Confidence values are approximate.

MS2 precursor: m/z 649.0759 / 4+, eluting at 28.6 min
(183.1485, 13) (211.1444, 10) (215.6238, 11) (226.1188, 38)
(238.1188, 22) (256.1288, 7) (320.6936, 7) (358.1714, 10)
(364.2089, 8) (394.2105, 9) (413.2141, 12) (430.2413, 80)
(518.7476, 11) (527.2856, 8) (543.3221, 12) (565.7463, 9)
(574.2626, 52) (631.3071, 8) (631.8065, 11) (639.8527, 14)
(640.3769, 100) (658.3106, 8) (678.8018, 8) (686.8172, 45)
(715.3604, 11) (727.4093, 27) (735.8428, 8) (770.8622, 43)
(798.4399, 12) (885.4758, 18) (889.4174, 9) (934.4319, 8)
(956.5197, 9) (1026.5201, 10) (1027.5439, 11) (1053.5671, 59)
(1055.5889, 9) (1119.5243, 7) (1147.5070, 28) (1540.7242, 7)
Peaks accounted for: internal PL-CO (183.1485), internal PL (211.1444), y4^2+ (215.6238), internal QP (226.1188), internal PAS-H2O (238.1188), internal PAS (256.1288), y6^2+ (320.6936), y7^2+ (364.2089), internal PQPA (394.2105), y4-NH3 (413.2141), y4 (430.2413), y11^2+ (527.2856), y5 (543.3221), b10-NH3^2+ (565.7463), b10^2+ (574.2626), y6 (640.3769), b12^2+ (686.8172), b6 (715.3604), y7 (727.4093), b14^2+ (770.8622), y8 (798.4399), y9 (885.4758), b17-H2O^2+ (889.4174), y10 (956.5197), y11 (1053.5671), a10 (1119.5243), b10 (1147.5070), b14 (1540.7242)
Ranked matches: {"KREATEC[+57.0215]SGQPQPAPASASPLPTGR": "90%"}
Bonds covered: 11 of 24
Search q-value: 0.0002
Order not shown by the fragments: K1-E6, C7-Q10, P11-Q12, P13-A14, P22-R25

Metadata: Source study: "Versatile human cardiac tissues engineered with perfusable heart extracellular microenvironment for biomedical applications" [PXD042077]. Species: Sus scrofa domesticus. Sample conditions: material: decellularized heart extracellular matrix hydrogel. Digestion protease: trypsin. Fragmentation: HCD; instrument: Q Exactive HF.